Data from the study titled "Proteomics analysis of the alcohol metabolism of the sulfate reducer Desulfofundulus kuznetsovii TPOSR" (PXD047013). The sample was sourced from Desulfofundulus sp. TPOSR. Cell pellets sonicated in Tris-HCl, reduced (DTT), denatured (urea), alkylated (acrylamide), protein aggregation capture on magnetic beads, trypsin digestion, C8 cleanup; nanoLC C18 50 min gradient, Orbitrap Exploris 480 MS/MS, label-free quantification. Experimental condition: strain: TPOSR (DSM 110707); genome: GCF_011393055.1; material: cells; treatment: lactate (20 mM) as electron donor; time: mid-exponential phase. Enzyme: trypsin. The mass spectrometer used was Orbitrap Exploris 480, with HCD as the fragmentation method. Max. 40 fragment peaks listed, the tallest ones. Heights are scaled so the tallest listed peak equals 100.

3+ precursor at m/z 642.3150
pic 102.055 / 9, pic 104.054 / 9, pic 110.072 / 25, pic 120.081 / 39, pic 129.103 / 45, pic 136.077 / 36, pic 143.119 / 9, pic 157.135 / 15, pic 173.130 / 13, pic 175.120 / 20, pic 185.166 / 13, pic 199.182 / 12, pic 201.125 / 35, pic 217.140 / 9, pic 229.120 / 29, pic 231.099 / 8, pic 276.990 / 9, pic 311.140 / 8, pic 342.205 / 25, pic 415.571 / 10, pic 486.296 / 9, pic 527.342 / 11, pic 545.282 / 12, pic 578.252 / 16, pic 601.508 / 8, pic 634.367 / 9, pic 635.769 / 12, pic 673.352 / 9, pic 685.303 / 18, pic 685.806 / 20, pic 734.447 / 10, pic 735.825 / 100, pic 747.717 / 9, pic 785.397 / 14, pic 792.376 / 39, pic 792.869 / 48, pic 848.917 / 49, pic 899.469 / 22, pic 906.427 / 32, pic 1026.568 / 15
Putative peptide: LDLLTVDGAGGGTGMSPWR + a sodium ion in place of a proton (+21.982 Da) (site open)
How sure: 0.40
Competing matches: something unlisted (0.60)
Precursor neutral mass: 1923.923 Da
Peak labels: imm(M) = 104.054, y1 = 175.120, a2 = 201.125, b2 = 229.120, b3 = 342.205, y4 = 545.282, y13²⁺ = 635.769, y14²⁺ = 685.303, y14²⁺ M+1 = 685.806, y15²⁺ = 735.825, y16²⁺ = 792.376, y17²⁺ = 848.917, y18²⁺ = 906.427